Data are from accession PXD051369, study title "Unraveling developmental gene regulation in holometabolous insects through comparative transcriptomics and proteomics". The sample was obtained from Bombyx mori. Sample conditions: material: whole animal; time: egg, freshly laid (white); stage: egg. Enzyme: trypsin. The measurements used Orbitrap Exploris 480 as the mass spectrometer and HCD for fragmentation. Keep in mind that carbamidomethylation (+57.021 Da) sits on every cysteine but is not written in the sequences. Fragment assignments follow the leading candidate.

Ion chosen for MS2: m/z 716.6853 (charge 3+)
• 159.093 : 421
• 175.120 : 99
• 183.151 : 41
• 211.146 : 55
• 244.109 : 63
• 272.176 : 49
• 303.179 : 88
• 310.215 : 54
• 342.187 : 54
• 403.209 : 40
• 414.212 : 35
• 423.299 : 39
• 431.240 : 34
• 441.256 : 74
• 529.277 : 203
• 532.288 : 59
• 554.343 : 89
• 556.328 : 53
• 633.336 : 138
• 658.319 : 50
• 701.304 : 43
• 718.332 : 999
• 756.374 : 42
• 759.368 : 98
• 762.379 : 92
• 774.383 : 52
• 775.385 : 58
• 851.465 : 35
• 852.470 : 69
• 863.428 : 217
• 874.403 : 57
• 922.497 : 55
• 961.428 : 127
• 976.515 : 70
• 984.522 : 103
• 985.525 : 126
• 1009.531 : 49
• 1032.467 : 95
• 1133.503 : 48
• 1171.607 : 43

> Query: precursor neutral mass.
2147.034 Da, i.e. (m/z − 1.00728) × 3.

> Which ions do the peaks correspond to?
y1 (175.12), y2 (303.18), internal-PIV (310.22), b3 (342.19), y3-H2O (414.21), internal-PIVI (423.30), b4 (441.26), y4 (529.28), b5 (554.34), y5 (658.32), y6 (759.37), b8 (852.47), y7 (874.40), y8 (961.43), y9 (1032.47)

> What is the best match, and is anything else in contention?
MPIVIPSNYTASDTEPEQR - very strong
Further peaks fit a co-eluting peptide: FLSHSTTPLWLTETTQQR (3+, m/z 716.04): y3 (431.24), y4 (532.29), y5 (633.34), y6 (762.38), b7 (774.38), y7 (863.43), y8 (976.52), b9 (984.52)